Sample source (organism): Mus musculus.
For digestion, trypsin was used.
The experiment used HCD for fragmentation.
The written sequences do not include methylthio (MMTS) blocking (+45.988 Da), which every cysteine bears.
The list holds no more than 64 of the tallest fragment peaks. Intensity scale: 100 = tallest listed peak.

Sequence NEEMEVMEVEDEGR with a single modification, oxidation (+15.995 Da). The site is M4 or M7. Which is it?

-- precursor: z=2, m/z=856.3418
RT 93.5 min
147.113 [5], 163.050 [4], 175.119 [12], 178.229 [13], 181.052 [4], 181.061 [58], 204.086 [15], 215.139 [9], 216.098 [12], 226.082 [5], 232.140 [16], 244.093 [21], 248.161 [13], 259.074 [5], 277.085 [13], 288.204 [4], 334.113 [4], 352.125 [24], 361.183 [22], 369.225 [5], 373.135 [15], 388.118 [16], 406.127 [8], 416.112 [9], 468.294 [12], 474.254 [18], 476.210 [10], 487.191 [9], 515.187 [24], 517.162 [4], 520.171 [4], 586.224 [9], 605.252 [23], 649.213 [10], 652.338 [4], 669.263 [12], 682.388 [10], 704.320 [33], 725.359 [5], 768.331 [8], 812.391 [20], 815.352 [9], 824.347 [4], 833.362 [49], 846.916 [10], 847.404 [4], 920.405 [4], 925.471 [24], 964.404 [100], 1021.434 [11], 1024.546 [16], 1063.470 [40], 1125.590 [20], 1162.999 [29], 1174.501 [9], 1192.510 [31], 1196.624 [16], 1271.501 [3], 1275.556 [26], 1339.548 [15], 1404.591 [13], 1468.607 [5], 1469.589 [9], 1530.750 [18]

Modification site M4, peptide NEEM[Oxidation]EVMEVEDEGR. The assignment to M4 agrees with y8 at 964.404, y9 at 1063.470 and y10 at 1192.510, while the assignment to M7 does not.

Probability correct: 99%
Ion assignments: 175.119 -> y1; 216.098 -> a2; 226.082 -> b2-H2O; 232.140 -> y2; 244.093 -> b2; 259.074 -> int. EM[Oxidation]-H2O; 277.085 -> int. EM[Oxidation]; 361.183 -> y3; 373.135 -> b3; 388.118 -> int. EEM[Oxidation]-H2O; 406.127 -> int. EEM[Oxidation]; 476.210 -> y4; 520.171 -> b4; 605.252 -> y5; 649.213 -> b5; 704.320 -> y6; 815.352 -> y7-H2O; 824.347 -> precursor-CH4SO++; 833.362 -> y7; 964.404 -> y8; 1063.470 -> y9; 1174.501 -> y10-H2O; 1192.510 -> y10; 1275.556 -> y11-CH4SO; 1339.548 -> y11; 1404.591 -> y12-CH4SO